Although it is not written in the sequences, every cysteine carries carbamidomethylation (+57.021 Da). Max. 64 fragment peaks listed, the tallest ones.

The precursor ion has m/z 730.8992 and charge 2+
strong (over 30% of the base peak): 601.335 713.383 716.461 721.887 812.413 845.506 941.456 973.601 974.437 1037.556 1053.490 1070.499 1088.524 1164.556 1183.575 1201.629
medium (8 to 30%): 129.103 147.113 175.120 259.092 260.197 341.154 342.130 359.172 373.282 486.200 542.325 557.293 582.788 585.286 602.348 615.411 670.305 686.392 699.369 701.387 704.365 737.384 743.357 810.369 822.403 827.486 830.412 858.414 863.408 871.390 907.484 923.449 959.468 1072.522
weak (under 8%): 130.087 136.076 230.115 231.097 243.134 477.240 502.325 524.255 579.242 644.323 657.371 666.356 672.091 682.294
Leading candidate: EETQKETLELLK
Reliability: 99%
Modified residues: none | Elemental formula: C63H109N15O24 | Error: +4.7 ppm | Matched intensity: 49% | Bonds covered: 9 of 11 | Taxon: Toxoplasma gondii | Observed mass: 1459.784 Da | Residues the ladder does not order: T3-Q4
Peak annotations: 129.103 y1-H2O, 130.087 y1-NH3, 147.113 y1, 230.115 internal-TQ, 231.097 a2, 243.134 internal-LE, 259.092 b2, 260.197 y2, 342.130 b3-H2O, 373.282 y3, 502.325 y4, 542.325 y9-H2O(2+), 615.411 y5, 657.371 y11-H2O(2+), 716.461 y6, 721.887 p-H2O(2+), 827.486 y7-H2O, 845.506 y7, 941.456 b8-H2O, 959.468 b8, 973.601 y8, 1070.499 b9-H2O, 1088.524 b9, 1183.575 b10-H2O

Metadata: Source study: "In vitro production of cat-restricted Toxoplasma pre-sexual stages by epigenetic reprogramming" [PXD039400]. Species in the dataset: Homo sapiens and Toxoplasma gondii RH. Sample details: strain: RH AP2XII-1 mAID / AP2XI-2 mAID; material: infected human foreskin fibroblast cells; genotype: AP2XII-1 and AP2XI-2 conditional double knockdown (auxin-inducible degron); treatment: indole-3-acetic acid (AP2 depletion); time: 48 h; medium: DMEM with 10% fetal bovine serum. The digest was prepared with trypsin. What were the spectra measured on? Q Exactive HF.